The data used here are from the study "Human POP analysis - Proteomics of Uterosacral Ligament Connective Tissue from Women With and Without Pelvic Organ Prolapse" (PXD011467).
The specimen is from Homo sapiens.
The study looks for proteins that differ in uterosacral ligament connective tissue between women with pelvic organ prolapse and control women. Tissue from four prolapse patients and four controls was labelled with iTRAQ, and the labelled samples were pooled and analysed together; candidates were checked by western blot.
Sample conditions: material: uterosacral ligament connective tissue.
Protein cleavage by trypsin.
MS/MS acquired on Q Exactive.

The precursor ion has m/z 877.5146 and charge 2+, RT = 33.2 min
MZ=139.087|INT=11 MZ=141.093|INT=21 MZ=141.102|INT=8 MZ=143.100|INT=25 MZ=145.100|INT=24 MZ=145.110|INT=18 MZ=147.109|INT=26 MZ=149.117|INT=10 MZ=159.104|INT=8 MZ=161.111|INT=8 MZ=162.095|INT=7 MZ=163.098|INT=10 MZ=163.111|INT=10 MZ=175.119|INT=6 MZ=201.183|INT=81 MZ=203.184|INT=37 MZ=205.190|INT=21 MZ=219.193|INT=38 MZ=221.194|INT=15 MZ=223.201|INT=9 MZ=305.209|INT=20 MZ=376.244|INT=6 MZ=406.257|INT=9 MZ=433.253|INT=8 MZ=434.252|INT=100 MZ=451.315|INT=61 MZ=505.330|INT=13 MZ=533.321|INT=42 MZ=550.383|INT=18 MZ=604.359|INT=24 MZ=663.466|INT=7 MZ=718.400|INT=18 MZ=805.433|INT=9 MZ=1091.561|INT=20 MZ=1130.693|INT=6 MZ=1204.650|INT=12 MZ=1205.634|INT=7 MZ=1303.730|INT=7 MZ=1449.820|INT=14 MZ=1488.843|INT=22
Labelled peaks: 451.315 -> y1; 550.383 -> y2; 663.466 -> y3; 434.252 -> b1; 533.321 -> b2; 604.359 -> b3; 718.400 -> b4; 805.433 -> b5; 1091.561 -> b8; 1204.650 -> b9; 406.257 -> a1; 505.330 -> a2; 305.209 -> cleaved tag
Plausible peptides: {"[iTRAQ8plex]-EVANSTANLVK[iTRAQ8plex]": 0.99}
PTMs: an iTRAQ 8-plex tag on the N-terminus and an iTRAQ 8-plex tag on K11
Calculated mass: 1753.0195 Da
Intensity explained: 43%
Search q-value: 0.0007
Precursor neutral mass: 1753.015 Da